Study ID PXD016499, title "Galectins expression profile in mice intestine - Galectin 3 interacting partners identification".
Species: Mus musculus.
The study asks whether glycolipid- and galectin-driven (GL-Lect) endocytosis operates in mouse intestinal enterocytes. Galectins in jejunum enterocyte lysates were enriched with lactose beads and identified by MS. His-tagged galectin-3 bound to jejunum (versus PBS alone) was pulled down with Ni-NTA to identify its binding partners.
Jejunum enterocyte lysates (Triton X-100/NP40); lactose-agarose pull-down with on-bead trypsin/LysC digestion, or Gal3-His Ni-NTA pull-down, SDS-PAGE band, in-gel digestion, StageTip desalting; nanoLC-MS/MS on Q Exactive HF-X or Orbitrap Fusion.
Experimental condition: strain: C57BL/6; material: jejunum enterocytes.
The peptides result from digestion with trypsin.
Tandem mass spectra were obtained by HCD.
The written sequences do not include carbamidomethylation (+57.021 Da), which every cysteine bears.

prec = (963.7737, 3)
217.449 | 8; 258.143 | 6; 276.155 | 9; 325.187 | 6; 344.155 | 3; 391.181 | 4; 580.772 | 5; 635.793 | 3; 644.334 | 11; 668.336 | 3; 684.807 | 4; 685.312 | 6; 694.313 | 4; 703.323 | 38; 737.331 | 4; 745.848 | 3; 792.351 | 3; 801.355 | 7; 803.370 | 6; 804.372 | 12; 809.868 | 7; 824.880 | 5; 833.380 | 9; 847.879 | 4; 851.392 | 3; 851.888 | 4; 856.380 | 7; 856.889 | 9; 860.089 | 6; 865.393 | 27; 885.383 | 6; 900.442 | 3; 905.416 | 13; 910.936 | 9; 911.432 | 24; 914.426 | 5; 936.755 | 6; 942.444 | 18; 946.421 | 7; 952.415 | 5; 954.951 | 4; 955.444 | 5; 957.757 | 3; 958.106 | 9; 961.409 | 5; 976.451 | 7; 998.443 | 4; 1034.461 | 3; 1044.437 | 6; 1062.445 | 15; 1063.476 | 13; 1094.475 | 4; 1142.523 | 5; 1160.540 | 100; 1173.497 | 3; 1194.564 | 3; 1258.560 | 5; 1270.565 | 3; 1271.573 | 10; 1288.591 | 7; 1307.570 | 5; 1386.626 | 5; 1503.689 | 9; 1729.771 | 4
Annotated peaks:
- 1160.540: y12
- 703.323: y7
- 865.393: b15++
- 942.444: precursor-CH4SO+++
- 1062.445: b9
- 1063.476: y11
- 905.416: y9
- 804.372: y8
- 1271.573: y13-NH3
- 958.106: precursor-NH3+++
- 1503.689: y15
- 856.889: b15-NH3++
- 276.155: y2
- 976.451: y10
- 801.355: b14++
- 1288.591: y13
- 856.380: b15-H2O++
- 258.143: y2-H2O
- 685.312: y7-H2O
- 325.187: internal PVQ
- 1044.437: b9-H2O
- 580.772: y12++
- 1142.523: b21++
- 961.409: b8
- 914.426: y18++
- 1307.570: b25++
- 1386.626: b12
- 1258.560: b11
- 391.181: y3
- 998.443: b9-CH4SO
- 737.331: b13++
- 1729.771: b15
- 684.807: b12-H2O++
- 635.793: y13-H2O++
- 957.757: precursor-H2O+++
- 792.351: b14-H2O++
- 668.336: internal PVQSQQ
- 1034.461: b19-H2O++
- 1270.565: y13-H2O
- 1194.564: b11-CH4SO
- 344.155: internal QSQ
Leading candidate: [Acetyl]-M[Oxidation]EEGGRDKTPVQSQQPSATTPSGADEK
Confidence: almost certain
Modified residues: acetylation on the N-terminus and oxidation on M1
Formula: C116H189N35O49S
Calculated mass: 2888.3094 Da
Explained intensity: 74%
Bonds covered: 15 of 26
From protein: 26S proteasome non-ATPase regulatory subunit 2 (Psmd2, Q8VDM4)
Residues: 1-27
Organism: Mus musculus